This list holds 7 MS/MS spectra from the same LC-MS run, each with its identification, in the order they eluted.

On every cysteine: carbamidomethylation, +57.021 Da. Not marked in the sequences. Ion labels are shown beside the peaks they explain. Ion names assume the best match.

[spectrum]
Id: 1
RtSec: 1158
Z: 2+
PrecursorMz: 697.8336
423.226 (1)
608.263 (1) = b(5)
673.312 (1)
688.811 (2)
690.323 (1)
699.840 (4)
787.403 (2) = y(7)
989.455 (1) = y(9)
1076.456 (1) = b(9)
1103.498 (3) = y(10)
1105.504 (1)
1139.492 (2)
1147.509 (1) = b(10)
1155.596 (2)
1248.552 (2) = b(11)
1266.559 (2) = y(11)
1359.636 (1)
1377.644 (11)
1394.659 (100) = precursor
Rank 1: KYNSDYSFAATK, 90%

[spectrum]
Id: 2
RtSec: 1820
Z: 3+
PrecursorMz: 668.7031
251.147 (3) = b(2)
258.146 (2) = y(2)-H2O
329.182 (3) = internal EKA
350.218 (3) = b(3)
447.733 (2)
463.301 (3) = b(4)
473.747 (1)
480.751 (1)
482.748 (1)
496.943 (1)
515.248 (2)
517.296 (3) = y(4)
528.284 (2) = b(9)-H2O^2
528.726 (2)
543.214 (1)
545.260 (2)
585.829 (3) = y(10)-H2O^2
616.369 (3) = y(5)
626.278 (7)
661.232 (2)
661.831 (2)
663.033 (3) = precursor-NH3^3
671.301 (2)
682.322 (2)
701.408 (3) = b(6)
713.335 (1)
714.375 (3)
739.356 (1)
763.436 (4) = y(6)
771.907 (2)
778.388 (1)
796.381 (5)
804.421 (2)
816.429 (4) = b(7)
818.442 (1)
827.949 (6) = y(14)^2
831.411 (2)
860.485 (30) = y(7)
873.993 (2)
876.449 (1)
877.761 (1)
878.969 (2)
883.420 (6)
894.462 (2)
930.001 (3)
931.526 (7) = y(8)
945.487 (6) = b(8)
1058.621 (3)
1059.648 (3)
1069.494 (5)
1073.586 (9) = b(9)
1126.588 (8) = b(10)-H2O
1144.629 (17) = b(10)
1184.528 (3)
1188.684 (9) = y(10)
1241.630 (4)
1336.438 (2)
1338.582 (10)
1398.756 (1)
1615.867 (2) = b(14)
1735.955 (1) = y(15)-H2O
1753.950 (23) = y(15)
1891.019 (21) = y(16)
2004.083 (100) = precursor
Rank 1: LHVLHTDEKAPFVQIEK, 99%

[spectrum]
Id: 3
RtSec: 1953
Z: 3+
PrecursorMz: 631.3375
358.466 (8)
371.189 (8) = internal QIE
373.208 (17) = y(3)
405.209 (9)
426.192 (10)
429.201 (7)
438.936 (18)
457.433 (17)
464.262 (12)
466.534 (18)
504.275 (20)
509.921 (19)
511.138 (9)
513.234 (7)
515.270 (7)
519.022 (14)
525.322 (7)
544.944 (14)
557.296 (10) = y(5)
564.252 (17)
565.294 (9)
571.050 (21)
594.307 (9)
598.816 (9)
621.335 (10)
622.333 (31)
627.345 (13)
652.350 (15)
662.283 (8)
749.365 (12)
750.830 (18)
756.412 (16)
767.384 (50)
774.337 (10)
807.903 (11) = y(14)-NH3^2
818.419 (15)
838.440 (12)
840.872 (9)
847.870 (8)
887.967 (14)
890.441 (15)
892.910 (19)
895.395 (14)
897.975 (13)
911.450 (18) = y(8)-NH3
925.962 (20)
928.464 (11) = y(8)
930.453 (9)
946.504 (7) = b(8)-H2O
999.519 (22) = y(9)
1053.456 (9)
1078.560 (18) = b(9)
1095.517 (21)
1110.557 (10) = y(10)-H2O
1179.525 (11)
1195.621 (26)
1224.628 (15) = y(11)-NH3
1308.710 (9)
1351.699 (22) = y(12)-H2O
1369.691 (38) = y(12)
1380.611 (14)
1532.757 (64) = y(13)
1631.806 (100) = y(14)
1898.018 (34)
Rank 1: LFVYQIEANEKPSPEK, 99%

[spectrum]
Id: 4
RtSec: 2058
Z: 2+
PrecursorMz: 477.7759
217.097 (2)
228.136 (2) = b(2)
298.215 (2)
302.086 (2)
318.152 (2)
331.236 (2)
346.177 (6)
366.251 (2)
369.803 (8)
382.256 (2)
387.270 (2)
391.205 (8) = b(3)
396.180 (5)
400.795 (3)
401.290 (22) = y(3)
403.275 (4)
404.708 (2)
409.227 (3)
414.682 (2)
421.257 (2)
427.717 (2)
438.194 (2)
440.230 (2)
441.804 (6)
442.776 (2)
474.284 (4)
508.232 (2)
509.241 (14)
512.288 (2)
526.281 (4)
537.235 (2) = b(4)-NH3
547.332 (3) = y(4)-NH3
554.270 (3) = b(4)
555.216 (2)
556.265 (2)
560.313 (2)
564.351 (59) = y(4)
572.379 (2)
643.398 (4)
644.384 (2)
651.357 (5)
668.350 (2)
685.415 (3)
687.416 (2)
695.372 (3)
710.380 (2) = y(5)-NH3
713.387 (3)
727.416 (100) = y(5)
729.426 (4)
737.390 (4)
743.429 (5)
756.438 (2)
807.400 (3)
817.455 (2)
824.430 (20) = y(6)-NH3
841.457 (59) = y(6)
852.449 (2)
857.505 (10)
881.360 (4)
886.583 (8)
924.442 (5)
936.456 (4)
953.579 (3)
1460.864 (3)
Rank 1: LNYYIIR, 99%

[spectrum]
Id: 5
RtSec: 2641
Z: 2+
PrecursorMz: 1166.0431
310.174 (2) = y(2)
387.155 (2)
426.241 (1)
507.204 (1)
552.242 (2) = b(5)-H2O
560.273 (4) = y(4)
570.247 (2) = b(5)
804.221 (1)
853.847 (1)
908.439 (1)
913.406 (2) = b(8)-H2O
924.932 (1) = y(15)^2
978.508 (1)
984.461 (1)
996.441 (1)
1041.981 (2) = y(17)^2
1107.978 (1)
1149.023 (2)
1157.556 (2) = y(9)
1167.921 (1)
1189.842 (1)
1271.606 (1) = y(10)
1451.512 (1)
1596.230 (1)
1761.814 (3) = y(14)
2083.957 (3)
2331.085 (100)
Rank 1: FTFSSPTYENQENLLYSYK, 90%

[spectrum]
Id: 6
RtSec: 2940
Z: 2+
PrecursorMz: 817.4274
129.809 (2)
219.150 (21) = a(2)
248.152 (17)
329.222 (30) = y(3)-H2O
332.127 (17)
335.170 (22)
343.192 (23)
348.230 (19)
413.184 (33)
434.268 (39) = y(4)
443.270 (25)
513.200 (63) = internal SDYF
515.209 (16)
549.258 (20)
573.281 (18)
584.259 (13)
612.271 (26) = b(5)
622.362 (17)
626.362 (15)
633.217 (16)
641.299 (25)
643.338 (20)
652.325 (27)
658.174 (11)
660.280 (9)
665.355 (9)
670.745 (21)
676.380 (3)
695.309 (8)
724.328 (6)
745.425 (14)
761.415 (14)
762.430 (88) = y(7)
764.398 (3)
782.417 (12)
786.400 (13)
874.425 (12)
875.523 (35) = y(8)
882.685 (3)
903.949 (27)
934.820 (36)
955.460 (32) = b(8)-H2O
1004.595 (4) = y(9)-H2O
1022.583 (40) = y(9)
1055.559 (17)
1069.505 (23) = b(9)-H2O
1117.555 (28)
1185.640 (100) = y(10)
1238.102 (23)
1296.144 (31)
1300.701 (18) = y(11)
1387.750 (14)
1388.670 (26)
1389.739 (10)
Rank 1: FVSDYFITNLSISK, 90%

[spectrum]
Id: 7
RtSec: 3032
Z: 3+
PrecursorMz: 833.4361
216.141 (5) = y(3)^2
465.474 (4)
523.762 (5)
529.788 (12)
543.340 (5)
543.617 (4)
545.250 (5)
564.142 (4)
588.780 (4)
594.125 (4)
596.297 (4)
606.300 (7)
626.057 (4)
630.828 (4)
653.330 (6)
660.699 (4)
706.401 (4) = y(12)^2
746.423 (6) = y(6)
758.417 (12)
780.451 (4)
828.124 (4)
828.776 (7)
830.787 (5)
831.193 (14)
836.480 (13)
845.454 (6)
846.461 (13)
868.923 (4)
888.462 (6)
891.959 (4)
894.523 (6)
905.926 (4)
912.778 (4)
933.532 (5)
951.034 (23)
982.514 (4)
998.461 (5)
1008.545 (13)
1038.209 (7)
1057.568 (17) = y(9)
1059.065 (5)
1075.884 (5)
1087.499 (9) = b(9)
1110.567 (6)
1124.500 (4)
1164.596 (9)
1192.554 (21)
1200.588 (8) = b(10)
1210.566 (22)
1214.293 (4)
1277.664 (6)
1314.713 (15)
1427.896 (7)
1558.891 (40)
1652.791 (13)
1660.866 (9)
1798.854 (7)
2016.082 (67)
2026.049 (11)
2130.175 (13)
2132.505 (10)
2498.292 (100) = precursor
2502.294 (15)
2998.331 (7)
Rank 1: [Gln->pyro-Glu]-QRFDEISDLIIQPDVISDQKR, 90%

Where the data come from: The sample derives from Flavobacterium johnsoniae. Membranes pelleted by ultracentrifugation, inner membrane solubilized with N-lauroylsarcosine; FASP trypsin digestion; nanoElute2 60 min gradient, C18 25 cm column; timsTOF Pro PASEF; PEAKS label-free quantification. Protein digestion was performed with trypsin. The mass spectrometer used for acquisition was timsTOF Pro.